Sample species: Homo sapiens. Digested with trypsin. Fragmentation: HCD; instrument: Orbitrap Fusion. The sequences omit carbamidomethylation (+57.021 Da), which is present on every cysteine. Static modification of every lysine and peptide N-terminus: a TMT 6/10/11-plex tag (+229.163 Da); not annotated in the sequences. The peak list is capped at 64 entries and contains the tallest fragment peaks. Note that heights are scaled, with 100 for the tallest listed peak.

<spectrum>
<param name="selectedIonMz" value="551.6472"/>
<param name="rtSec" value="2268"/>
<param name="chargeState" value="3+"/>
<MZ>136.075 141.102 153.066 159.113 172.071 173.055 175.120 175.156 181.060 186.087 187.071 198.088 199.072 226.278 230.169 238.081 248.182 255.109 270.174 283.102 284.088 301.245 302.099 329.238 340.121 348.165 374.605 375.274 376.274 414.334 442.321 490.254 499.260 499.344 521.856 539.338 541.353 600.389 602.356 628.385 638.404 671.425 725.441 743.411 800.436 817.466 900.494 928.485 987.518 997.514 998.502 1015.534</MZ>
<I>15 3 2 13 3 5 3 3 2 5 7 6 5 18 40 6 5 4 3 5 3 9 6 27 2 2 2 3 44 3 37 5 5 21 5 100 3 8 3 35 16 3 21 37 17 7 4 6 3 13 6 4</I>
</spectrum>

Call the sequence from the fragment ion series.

Precursor m/z = 551.6472, charge = 3+, neutral mass = 1651.920 Da.

y ladder as read from the C-terminus, with water plus a proton (19.018) as the base:
y1 376.274: +357.256 = K(+229.16)
y2 539.338: +163.064 = Y
y3 638.404: +99.066 = V
y4 725.441: +87.037 = S
End of the y ladder to MH+: 927.49 = an unassigned stretch

b series, N-terminal residue first, counted from a proton (1.007):
b1 329.238: +328.231 = V with the terminal +229.16
b2 442.321: +113.083 = L/I
b3 499.344: +57.023 = G
b4 628.385: +129.041 = E
b5 743.411: +115.026 = D
b6 800.436: +57.025 = G
b7 928.485: +128.049 = Q

The assignment is VIGEDGQSVYK, and calculation gives its mass as 1651.919 Da. The masses do not tell L from I, so that choice is not read from the ladders.

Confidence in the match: firm, 99%
Peak labels: {"imm. Y": 136.075, "internal DG": 173.055, "internal GQ": 186.087, "internal GE": 187.071, "tag ion": 230.169, "y2++": 270.174, "internal GED-H2O": 284.088, "a1": 301.245, "internal GED": 302.099, "b1": 329.238, "y1": 376.274, "b2": 442.321, "b3": 499.344, "y2": 539.338, "a4": 600.389, "b4": 628.385, "y3": 638.404, "y4": 725.441, "b5": 743.411, "b6": 800.436, "a7": 900.494, "b7": 928.485, "b8-H2O": 997.514, "b8-NH3": 998.502}